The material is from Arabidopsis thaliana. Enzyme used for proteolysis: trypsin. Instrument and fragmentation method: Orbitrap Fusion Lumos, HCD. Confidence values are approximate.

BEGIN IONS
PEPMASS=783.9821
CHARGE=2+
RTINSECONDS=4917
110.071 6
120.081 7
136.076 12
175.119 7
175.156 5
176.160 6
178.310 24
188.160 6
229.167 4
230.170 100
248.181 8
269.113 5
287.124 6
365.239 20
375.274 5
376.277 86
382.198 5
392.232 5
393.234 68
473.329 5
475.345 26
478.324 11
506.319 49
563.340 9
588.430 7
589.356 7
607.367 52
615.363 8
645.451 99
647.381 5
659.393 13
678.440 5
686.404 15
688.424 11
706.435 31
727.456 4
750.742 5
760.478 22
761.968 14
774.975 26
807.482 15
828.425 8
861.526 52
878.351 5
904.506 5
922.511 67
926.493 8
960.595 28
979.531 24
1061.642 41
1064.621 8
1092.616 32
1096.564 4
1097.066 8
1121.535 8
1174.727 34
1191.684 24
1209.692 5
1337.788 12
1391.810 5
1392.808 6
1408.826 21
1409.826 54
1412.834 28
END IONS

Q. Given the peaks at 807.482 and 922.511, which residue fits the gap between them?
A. Taking the difference yields 115.029, in agreement with aspartate (D), residue mass 115.027.

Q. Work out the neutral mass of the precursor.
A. 1565.950 Da. Working: subtract the proton mass 1.00728 from the m/z, then multiply by 2.

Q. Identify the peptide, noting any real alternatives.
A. [+229.1629]-YLTVTDGLVK[+229.1629]
Assignment confidence: 99%

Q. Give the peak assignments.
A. y1+ 376.277 | y2+ 475.345 | y3+ 588.430 | y4+ 645.451 | y5+ 760.478 | y6+ 861.526 | y7+ 960.595 | y8+ 1061.642 | y9+ 1174.727 | b1+ 393.234 | b2+ 506.319 | b3+ 607.367 | b4+ 706.435 | b5+ 807.482 | b6+ 922.511 | b7+ 979.531 | b8+ 1092.616 | b9+ 1191.684 | b3-H2O+ 589.356 | b4-H2O+ 688.424 | b6-H2O+ 904.506 | a1+ 365.239 | a2+ 478.324 | a4+ 678.440 | a8+ 1064.621 | precursor-H2O++ 774.975 | imm Y 136.076 | tag ion 230.170

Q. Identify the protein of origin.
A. TRAF-like family protein (At5g26280, A0A1P8BA53), residues 162 to 171 (other genes whose proteins hold it: 4).